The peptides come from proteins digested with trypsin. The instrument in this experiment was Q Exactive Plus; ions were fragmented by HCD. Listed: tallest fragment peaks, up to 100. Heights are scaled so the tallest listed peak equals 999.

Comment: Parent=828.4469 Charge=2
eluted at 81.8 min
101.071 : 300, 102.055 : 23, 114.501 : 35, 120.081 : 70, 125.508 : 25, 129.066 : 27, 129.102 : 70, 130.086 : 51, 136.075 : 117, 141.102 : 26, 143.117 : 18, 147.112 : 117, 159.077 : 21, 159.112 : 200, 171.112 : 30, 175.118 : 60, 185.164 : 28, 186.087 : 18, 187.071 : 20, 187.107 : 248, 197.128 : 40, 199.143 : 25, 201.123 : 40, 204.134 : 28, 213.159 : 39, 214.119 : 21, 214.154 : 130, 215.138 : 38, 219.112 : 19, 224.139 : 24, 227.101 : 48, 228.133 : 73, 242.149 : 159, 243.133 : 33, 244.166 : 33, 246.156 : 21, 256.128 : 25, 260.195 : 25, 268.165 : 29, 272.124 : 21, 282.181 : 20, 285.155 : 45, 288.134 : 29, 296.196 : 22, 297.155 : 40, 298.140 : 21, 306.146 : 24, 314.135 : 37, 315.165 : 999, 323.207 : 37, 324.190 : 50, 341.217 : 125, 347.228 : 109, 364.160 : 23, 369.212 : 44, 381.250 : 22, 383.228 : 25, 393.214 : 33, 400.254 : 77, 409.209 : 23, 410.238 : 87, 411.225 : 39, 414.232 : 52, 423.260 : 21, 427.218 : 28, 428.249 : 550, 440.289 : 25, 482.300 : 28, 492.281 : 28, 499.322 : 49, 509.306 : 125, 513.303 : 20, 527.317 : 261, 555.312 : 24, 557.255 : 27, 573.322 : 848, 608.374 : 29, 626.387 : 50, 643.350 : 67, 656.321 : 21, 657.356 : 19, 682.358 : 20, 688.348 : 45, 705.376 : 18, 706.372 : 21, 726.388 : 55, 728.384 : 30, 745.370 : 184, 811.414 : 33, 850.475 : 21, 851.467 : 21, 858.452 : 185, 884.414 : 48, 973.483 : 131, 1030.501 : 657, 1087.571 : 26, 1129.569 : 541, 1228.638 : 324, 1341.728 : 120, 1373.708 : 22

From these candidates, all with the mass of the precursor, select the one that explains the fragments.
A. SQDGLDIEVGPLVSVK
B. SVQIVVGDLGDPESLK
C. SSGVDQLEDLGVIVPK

Candidate B: SVQIVVGDLGDPESLK.

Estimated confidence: 99%
Assigned peaks: 147.112 y1+, 260.195 y2+, 347.228 y3+, 573.322 y5+, 688.348 y6+, 745.370 y7+, 858.452 y8+, 973.483 y9+, 1030.501 y10+, 1129.569 y11+, 1228.638 y12+, 1341.728 y13+, 187.107 b2+, 315.165 b3+, 428.249 b4+, 527.317 b5+, 626.387 b6+, 129.102 y1-H2O+, 130.086 y1-NH3+, 555.312 y5-H2O+, 726.388 y14-H2O++, 297.155 b3-H2O+, 298.140 b3-NH3+, 410.238 b4-H2O+, 411.225 b4-NH3+, 509.306 b5-H2O+, 608.374 b6-H2O+, 159.112 a2+, 400.254 a4+, 499.322 a5+, 143.117 int(LG-CO), 171.112 int(LG), 185.164 int(IV-CO), 199.143 int(VV), 201.123 int(SL), 213.159 int(IV), 214.154 int(QI-CO), 227.101 int(PE), 228.133 int(VQ), 242.149 int(QI), 272.124 int(VGD), 314.135 int(PES), 341.217 int(VQI), 427.218 int(PESL), 101.071 Imm-Q, 102.055 Imm-E